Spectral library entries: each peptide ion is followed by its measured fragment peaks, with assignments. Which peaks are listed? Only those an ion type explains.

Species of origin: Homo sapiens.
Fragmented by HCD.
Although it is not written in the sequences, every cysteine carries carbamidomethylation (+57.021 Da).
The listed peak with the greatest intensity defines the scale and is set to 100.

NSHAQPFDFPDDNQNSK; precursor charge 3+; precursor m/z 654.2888
110.073  5 <imm(H)>
120.082  61 <imm(F)>
129.103  4 <y1-H2O>
147.114  3 <y1>
213.088  5 <int(PD)>
217.134  11 <int(PF-CO)>
234.145  3 <y2>
245.130  3 <int(PF)>
318.151  5 <b6²⁺>
328.116  3 <int(PDD)>
337.165  3 <int(HAQ)>
339.140  9 <b3>
348.191  4 <y3>
360.157  29 <int(PFD)>
391.685  4 <b7²⁺>
410.180  16 <b4>
449.199  9 <b8²⁺>
450.690  4 <y8-NH3²⁺>
459.204  89 <y8²⁺>
520.230  3 <b5-H2O>
521.218  5 <b5-NH3>
522.732  4 <b9²⁺>
532.739  16 <y9²⁺>
538.240  69 <b5>
570.221  3 <int(PDDNQ)>
590.294  15 <y5>
635.286  3 <b6>
705.323  19 <y6>
820.348  37 <y7>
880.362  9 <b8-NH3>
897.388  48 <b8>
917.401  100 <y8>
1044.457  24 <b9>
1064.472  10 <y9>
1179.502  10 <y10>
1613.658  3 <b14>
Certainty: very high, 99%

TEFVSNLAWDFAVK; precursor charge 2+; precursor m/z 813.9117
120.081  55 <imm(F)>
129.103  8 <y1-H2O>
130.086  7 <y1-NH3>
147.113  25 <y1>
159.091  7 <imm(W)>
159.113  18 <int(VS-CO)>
187.108  18 <int(VS)>
203.103  46 <a2>
219.112  4 <int(FA)>
219.149  9 <int(FV-CO)>
228.134  4 <int(NL)>
231.097  100 <b2>
246.181  5 <y2>
247.143  9 <int(FV)>
317.218  6 <y3>
378.165  39 <b3>
464.288  15 <y4>
579.315  8 <y5>
765.394  21 <y6>
836.431  50 <y7>
1150.591  58 <y10>
1249.660  7 <y11>
1396.723  16 <y12>
Certainty: very high, 99%

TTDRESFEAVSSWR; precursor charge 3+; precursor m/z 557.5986
120.082  31 <imm(F)>
143.119  5 <int(AV-CO)>
159.092  3 <imm(W)>
171.114  5 <int(AV)>
175.120  20 <y1>
187.109  4 <int(VS)>
277.117  4 <int(FE)>
344.173  6 <y2-NH3>
361.199  5 <y2>
448.233  16 <y3>
488.214  5 <int(DRES)>
519.227  4 <b9²⁺>
535.263  100 <y4>
634.334  35 <y5>
690.313  8 <b6>
705.369  47 <y6>
734.848  6 <y12²⁺>
834.417  5 <y7>
837.378  7 <b7>
966.427  19 <b8>
1037.457  24 <b9>
Certainty: very high, 99%